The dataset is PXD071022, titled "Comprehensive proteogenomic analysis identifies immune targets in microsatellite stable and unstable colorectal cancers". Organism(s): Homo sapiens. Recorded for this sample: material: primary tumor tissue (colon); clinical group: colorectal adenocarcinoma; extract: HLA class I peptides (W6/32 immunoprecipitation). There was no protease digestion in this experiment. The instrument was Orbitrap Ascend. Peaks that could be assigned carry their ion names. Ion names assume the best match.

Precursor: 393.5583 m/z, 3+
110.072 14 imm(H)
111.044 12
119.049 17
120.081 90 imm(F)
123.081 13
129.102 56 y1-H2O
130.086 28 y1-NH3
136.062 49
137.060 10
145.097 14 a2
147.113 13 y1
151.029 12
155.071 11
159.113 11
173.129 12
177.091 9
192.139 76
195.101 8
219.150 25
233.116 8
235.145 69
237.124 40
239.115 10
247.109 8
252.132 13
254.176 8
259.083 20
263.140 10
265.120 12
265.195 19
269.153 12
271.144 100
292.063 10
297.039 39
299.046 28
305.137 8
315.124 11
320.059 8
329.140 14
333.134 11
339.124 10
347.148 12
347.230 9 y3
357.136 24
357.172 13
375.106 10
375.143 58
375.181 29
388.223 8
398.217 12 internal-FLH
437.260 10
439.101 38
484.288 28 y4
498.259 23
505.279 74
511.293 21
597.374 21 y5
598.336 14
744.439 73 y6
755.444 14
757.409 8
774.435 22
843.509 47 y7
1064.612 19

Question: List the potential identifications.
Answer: ATYVFLHTVK, confident

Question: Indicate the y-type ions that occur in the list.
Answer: y1, y3, y4, y5, y6 and y7.

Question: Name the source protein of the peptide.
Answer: ORM1-like protein 2 (ORMDL2, Q53FV1), residues 59 to 68.

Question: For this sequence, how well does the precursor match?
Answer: Using the theoretical m/z of 393.5571, one obtains an error of +3.0 ppm.